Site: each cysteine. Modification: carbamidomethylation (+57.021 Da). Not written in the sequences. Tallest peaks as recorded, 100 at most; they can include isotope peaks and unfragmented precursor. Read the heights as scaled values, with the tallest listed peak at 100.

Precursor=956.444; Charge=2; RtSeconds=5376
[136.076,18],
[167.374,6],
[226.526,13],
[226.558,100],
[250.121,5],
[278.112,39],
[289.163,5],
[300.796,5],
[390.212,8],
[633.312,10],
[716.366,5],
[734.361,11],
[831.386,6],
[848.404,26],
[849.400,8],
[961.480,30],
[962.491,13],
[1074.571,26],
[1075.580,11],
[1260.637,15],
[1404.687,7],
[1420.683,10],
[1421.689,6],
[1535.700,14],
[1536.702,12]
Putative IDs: {"YNVDCWLINTGWTGGR": 0.99}
PTMs: only the fixed ones
Chemical formula: C85H122N24O25S
Monoisotopic mass: 1910.8734 Da
Bonds covered: 11 of 15
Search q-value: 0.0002
From protein: Phosphoenolpyruvate carboxykinase (ATP) (FOMPIDRAFT_1117902, S8EDA9)
Residues: 450-465
Order not shown by the fragments: Y1-N2, G11-W12, G14-R16
Annotated peaks: 136.08 is imm. Y; 250.12 is a2; 278.11 is b2; 289.16 is y3; 390.21 is y4; 633.31 is y6; 734.36 is y7; 831.39 is y8-NH3; 848.40 is y8; 849.40 is y8 iso1; 961.48 is y9; 962.49 is y9 iso1; 1074.57 is y10; 1075.58 is y10 iso1; 1260.64 is y11; 1420.68 is y12; 1421.69 is y12 iso1; 1535.70 is y13; 1536.70 is y13 iso1

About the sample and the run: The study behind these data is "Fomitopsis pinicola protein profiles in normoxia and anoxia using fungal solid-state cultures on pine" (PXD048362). Derived from Fomitopsis pinicola. For digestion, trypsin was used. Note that the instrument was Orbitrap Exploris 480.